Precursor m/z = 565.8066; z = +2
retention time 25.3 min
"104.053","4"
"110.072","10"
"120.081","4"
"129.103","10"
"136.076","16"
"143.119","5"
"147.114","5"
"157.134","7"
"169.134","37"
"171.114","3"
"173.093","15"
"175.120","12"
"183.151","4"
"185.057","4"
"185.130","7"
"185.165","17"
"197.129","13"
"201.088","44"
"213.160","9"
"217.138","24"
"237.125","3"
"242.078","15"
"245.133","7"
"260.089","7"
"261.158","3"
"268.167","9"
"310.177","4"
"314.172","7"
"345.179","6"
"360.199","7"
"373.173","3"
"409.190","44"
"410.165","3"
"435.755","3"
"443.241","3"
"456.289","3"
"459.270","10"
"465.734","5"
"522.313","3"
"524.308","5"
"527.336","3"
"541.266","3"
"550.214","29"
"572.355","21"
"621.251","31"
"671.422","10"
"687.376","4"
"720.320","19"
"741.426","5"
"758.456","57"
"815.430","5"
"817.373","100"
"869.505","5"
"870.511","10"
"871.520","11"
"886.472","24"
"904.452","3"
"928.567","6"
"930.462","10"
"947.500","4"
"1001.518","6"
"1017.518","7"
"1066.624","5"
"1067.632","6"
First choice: LMAQYTLYK
Est. probability: 90%
Could also be: n/a
Modified residues: none | Precursor error: +12.8 ppm | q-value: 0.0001 | From protein: Valine--tRNA ligase (valS, Q6LZP0) | Position in protein: 676-684
Ions assigned:
"104.053","4" [immonium M]
"110.072","10" [?]
"120.081","4" [?]
"129.103","10" [y1-18]
"136.076","16" [immonium Y]
"143.119","5" [?]
"147.114","5" [y1]
"157.134","7" [?]
"169.134","37" [?]
"171.114","3" [?]
"173.093","15" [?]
"175.120","12" [?]
"183.151","4" [?]
"185.057","4" [?]
"185.130","7" [?]
"185.165","17" [?]
"197.129","13" [?]
"201.088","44" [?]
"213.160","9" [?]
"217.138","24" [a2]
"237.125","3" [?]
"242.078","15" [?]
"245.133","7" [b2]
"260.089","7" [?]
"261.158","3" [?]
"268.167","9" [?]
"310.177","4" [y2]
"314.172","7" [?]
"345.179","6" [?]
"360.199","7" [?]
"373.173","3" [?]
"409.190","44" [?]
"410.165","3" [?]
"435.755","3" [?]
"443.241","3" [?]
"456.289","3" [?]
"459.270","10" [?]
"465.734","5" [?]
"522.313","3" [?]
"524.308","5" [y4]
"527.336","3" [?]
"541.266","3" [?]
"550.214","29" [?]
"572.355","21" [?]
"621.251","31" [?]
"671.422","10" [?]
"687.376","4" [y5]
"720.320","19" [?]
"741.426","5" [?]
"758.456","57" [?]
"815.430","5" [y6]
"817.373","100" [?]
"869.505","5" [?]
"870.511","10" [?]
"871.520","11" [?]
"886.472","24" [y7]
"904.452","3" [?]
"928.567","6" [?]
"930.462","10" [?]
"947.500","4" [?]
"1001.518","6" [?]
"1017.518","7" [y8]
"1066.624","5" [?]
"1067.632","6" [?]

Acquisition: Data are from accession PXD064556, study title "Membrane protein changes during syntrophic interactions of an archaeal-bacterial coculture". Organisms in this study: Nitratidesulfovibrio vulgaris str. Hildenborough and Methanococcus maripaludis S2. Experimental condition: material: whole cells; medium: CCMA medium, anaerobic, 37 °C; time: stationary phase. Enzyme used for proteolysis: trypsin. Recorded with HCD fragmentation (instrument: Orbitrap Exploris 480).